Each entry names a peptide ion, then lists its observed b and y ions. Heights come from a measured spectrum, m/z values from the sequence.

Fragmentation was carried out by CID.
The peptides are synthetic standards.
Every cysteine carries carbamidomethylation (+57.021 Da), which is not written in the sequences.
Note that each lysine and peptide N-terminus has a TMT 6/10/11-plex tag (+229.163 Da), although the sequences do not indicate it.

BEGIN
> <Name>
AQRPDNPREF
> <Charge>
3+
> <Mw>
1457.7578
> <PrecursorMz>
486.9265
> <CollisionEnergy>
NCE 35
mass/charge;INTENSITY;annotation
166.0863;1;y1+
293.1871;9;b3++
301.2073;3;b1+
389.1799;9;y6++
399.2270;81;b5++
429.2659;4;b2+
437.7063;100;y7++
451.2299;1;y3+
456.2485;18;b6++
504.7748;1;b7++
515.7569;3;y8++
548.2827;10;y4+
579.7861;1;y9++
662.3256;27;y5+
874.4053;5;y7+
END

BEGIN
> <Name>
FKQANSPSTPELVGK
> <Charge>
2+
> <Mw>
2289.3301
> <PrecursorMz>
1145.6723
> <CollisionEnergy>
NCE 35
mass/charge;INTENSITY;annotation
376.2757;6;y1+
377.2386;4;b1+
433.2972;42;y2+
530.3160;1;y8++
532.3656;17;y3+
616.3636;1;b7++
645.4497;29;y4+
659.8796;2;b8++
679.3799;2;y11++
710.4034;9;b9++
714.8984;2;y12++
734.4965;20;b2+
774.4922;3;y5+
823.4511;31;b11++
862.5551;32;b3+
871.5450;100;y6+
879.9932;25;b12++
929.5273;18;b13++
933.5922;22;b4+
958.0381;27;b14++
972.5927;16;y7+
1047.6351;59;b5+
1059.6248;15;y8+
1134.6671;21;b6+
1156.6775;39;y9+
1231.7200;2;b7+
1243.7096;26;y10+
1318.7520;16;b8+
1357.7524;22;y11+
1419.7997;55;b9+
1428.7896;18;y12+
1556.8481;10;y13+
1645.8950;17;b11+
1758.9790;20;b12+
1858.0475;35;b13+
1914.1061;3;y14+
1915.0690;9;b14+
END

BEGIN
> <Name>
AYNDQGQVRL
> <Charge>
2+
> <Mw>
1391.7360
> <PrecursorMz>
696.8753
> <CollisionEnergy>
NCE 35
mass/charge;INTENSITY;annotation
288.2030;3;y2+
301.2073;41;b1+
350.7086;3;y6++
387.2714;3;y3+
464.2707;39;b2+
465.2436;6;y8++
515.3300;3;y4+
572.3515;11;y5+
578.3136;56;b3+
631.3279;89;b9++
693.3405;14;b4+
700.4100;100;y6+
815.4370;11;y7+
821.3991;23;b5+
878.4205;11;b6+
929.4799;19;y8+
1006.4791;34;b7+
1092.5432;33;y9+
1105.5476;16;b8+
END

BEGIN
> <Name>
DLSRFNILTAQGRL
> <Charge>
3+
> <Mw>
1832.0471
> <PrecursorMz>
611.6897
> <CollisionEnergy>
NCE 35
mass/charge;INTENSITY;annotation
345.1971;17;b1+
351.2108;17;b4++
473.2831;17;y4+
481.7665;17;b6++
538.3085;17;b7++
544.3202;17;y5+
545.3132;17;b3+
594.8505;33;b8++
645.3679;67;y6+
680.8929;25;b10++
688.3939;17;y12++
744.9359;100;y13++
758.4519;33;y7+
773.4330;25;b12++
END

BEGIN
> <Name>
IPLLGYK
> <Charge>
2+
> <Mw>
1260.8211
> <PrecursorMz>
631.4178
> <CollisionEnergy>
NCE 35
mass/charge;INTENSITY;annotation
343.2543;38;b1+
376.2757;4;y1+
460.2943;4;y6++
539.3391;3;y2+
553.3911;5;b3+
596.3605;15;y3+
666.4752;6;b4+
709.4446;8;y4+
723.4966;2;b5+
822.5287;2;y5+
886.5599;1;b6+
919.5814;100;y6+
END

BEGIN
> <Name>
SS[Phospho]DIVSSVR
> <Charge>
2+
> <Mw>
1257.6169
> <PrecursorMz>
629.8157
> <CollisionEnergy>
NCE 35
mass/charge;INTENSITY;annotation
274.1874;4;y2+
317.2022;7;b1+
361.2194;11;y3+
448.2514;43;y4+
471.7182;3;y8++
484.2006;18;b2+
547.3198;34;y5+
599.2275;68;b3+
660.4039;100;y6+
712.3116;23;b4+
775.4308;63;y7+
811.3800;37;b5+
898.4120;2;b6+
942.4292;2;y8+
985.4441;3;b7+
1084.5125;8;b8+
END

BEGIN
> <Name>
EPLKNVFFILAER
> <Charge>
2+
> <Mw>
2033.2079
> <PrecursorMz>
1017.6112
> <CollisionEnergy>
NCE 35
mass/charge;INTENSITY;annotation
359.2128;7;b1+
488.2827;2;y4+
569.3496;2;b3+
570.3631;2;b6++
601.3668;2;y5+
643.8973;4;b7++
717.4315;12;b8++
733.4401;3;y10++
748.4352;3;y6+
773.9735;14;b9++
789.9821;1;y11++
830.5156;13;b10++
838.5085;100;y12++
866.0341;6;b11++
895.5036;4;y7+
926.6075;3;b4+
930.5554;7;b12++
994.5720;4;y8+
1040.6505;3;b5+
1108.6150;6;y9+
1139.7189;3;b6+
1286.7872;3;b7+
1433.8557;3;b8+
1465.8728;2;y10+
1546.9397;4;b9+
1660.0238;4;b10+
1676.0096;23;y12+
1731.0609;1;b11+
1860.1035;9;b12+
END

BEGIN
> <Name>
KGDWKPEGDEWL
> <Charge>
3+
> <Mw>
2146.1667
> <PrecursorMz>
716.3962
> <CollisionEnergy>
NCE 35
mass/charge;INTENSITY;annotation
294.2177;3;b1++
380.2419;100;b3++
473.2816;5;b4++
562.2507;8;y4+
587.4281;5;b1+
601.8163;20;y8++
651.9105;85;b5++
759.4765;12;b3+
764.9582;15;b7++
793.4689;5;b8++
845.3676;25;y7+
850.9824;25;b9++
915.5037;33;b10++
945.5558;3;b4+
1008.5433;5;b11++
1202.6255;3;y8+
1388.7048;18;y9+
END

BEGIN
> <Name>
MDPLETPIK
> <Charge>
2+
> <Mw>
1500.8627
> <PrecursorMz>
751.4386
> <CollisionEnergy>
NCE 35
mass/charge;INTENSITY;annotation
361.2107;8;b1+
376.2757;10;y1+
476.2376;100;b2+
586.4125;23;y3+
686.3745;5;b4+
687.4603;20;y4+
815.4171;15;b5+
816.5028;7;y5+
916.4647;9;b6+
929.5869;1;y6+
1026.6396;87;y7+
1126.6016;5;b8+
1141.6666;6;y8+
END

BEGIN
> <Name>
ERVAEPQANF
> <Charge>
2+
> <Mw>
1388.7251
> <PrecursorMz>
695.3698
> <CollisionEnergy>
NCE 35
mass/charge;INTENSITY;annotation
280.1292;2;y2+
359.2128;2;b1+
407.7346;10;b5++
456.2610;3;b6++
515.3139;3;b2+
520.2903;26;b7++
555.8089;23;b8++
576.2776;23;y5+
612.8303;100;b9++
614.3823;5;b3+
685.4194;7;b4+
814.4620;43;b5+
1031.5269;3;y9+
1039.5734;6;b7+
1110.6105;9;b8+
END

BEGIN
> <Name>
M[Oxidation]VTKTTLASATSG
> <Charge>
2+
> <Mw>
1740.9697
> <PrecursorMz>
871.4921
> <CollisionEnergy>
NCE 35
mass/charge;INTENSITY;annotation
377.2056;4;b1+
422.1881;2;y5+
476.2740;2;b2+
493.2253;2;y6+
568.8411;13;b6++
577.3217;2;b3+
583.3349;1;y10++
606.3093;3;y7+
625.3831;35;b7++
660.9017;63;b8++
704.4177;58;b9++
739.9363;71;b10++
790.4601;100;b11++
808.4047;9;y9+
833.9761;38;b12++
934.5796;4;b4+
1035.6273;2;b5+
1136.6749;6;b6+
1165.6626;4;y10+
1249.7590;6;b7+
1266.7102;8;y11+
1320.7961;5;b8+
1365.7787;8;y12+
1407.8281;1;b9+
END

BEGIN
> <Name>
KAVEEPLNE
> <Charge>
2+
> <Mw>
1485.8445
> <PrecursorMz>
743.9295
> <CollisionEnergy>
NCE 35
mass/charge;INTENSITY;annotation
262.1034;10;y2+
375.1874;2;y3+
443.7917;20;b4++
472.2402;34;y4+
508.3130;74;b5++
556.8394;41;b6++
587.4281;9;b1+
601.2828;7;y5+
613.3815;95;b7++
658.4652;5;b2+
670.4030;100;b8++
730.3254;2;y6+
757.5336;15;b3+
886.5762;28;b4+
900.4309;2;y8+
1015.6188;82;b5+
1225.7556;12;b7+
END

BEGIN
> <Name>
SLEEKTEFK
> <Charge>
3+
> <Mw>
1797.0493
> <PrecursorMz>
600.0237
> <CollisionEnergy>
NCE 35
mass/charge;INTENSITY;annotation
188.6415;3;y1++
317.2022;14;b1+
376.2757;22;y1+
377.2209;4;y4++
430.2863;11;b2+
523.3442;97;y2+
555.8498;100;y5++
559.3289;40;b3+
573.8422;24;b6++
620.3711;38;y6++
638.3635;55;b7++
652.3867;18;y3+
684.8924;28;y7++
688.3715;35;b4+
711.8976;15;b8++
741.4344;25;y8++
753.4344;22;y4+
1045.6294;3;b5+
1275.7196;2;b7+
1422.7881;1;b8+
END